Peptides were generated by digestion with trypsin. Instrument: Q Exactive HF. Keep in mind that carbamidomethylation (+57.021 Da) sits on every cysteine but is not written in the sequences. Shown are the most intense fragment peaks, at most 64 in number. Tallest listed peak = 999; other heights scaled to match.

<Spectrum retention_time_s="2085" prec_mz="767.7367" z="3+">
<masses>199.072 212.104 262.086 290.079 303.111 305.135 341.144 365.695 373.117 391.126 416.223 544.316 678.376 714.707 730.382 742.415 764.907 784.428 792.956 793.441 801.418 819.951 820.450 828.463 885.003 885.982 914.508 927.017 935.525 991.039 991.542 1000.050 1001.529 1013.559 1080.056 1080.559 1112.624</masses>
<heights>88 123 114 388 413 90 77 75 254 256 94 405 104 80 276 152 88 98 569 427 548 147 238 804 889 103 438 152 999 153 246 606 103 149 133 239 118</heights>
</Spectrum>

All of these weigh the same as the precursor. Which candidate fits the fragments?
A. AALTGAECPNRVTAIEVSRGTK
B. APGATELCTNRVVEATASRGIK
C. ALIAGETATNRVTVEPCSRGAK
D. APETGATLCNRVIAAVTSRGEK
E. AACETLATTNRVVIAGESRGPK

E: AACETLATTNRVVIAGESRGPK.

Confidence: high, 99%
Peaks accounted for: 544.32 is y5, 730.38 is y7, 365.70 is y7(2+), 801.42 is y8, 914.51 is y9, 1013.56 is y10, 1112.62 is y11, 742.42 is y14(2+), 792.96 is y15(2+), 828.46 is y16(2+), 885.00 is y17(2+), 935.53 is y18(2+), 1000.05 is y19(2+), 1080.06 is y20(2+), 303.11 is b3, 784.43 is y15-NH3(2+), 819.95 is y16-NH3(2+), 927.02 is y18-NH3(2+), 991.04 is y19-H2O(2+), 991.54 is y19-NH3(2+), 262.09 is internal CE-CO, 290.08 is internal CE, 373.12 is internal CET-H2O, 391.13 is internal CET, 820.45 is y16-NH3(2+) isotope, 1080.56 is y20(2+) isotope